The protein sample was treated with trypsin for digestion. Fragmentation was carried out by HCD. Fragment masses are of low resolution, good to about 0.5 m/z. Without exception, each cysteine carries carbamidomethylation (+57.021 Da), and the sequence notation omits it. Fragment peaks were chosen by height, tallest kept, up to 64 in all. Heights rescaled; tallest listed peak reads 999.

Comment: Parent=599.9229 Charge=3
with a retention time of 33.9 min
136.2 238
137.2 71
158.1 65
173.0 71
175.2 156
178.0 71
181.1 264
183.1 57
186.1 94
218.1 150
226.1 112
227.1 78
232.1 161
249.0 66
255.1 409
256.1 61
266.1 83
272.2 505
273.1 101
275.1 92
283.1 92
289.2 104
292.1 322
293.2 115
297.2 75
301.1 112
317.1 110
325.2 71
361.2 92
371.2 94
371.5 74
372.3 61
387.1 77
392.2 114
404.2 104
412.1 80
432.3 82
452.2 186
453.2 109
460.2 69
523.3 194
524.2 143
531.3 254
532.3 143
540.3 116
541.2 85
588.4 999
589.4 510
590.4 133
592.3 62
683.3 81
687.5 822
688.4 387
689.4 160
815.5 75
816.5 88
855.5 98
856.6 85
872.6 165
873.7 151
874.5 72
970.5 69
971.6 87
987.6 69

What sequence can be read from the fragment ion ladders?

The precursor's neutral mass is 1796.747 Da, given m/z 599.9229 and charge 3+.

y series, C-terminal residue first, counted from water plus a proton (19.018):
y1 175.2: +156.2 = R
y2 272.2: +97.0 = P
y3 371.2: +99.0 = V
y4 531.3: +160.1 = C(+57.02)
y5 588.4: +57.1 = G
y6 687.5: +99.1 = V
y7 815.5: +128.0 = K/Q
y8 872.6: +57.1 = G
y9 987.6: +115.0 = D
Remainder from the last y ion to MH+: 810.2 = an unread stretch

b series (read from the N-terminus; start 1.007, a proton):
b2 292.1: +291.1 = a gap consistent with C(+57.02) + M, or K/Q + Y
b3 452.2: +160.1 = C(+57.02)
b4 523.3: +71.1 = A
b5 683.3: +160.0 = C(+57.02)

The complement of y 987.6 lies 127.9 from b 683.3: K/Q

Combined: [291.1 Da]CAC(K/Q)DG(K/Q)VGCVPR. These steps give only the mass of each gap.

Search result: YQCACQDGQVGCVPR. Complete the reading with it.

The gap of 291.1 is YQ, calculated 291.122.
The whole peptide comes to 1796.739 Da, against 1796.747 measured.

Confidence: 0.99
Ions assigned: y5 588.4; y6 687.5; y5 isotope 589.4; y2 272.2; y6 isotope 688.4; b2 292.1; y4 531.3; immonium Y 136.2; b4 523.3; b3 452.2; y8 872.6; y1 175.2; y3 371.2; b2-NH3 275.1; y4++ 266.1; b5 683.3; y7 815.5; y9 987.6; y9-NH3 970.5; y1-NH3 158.1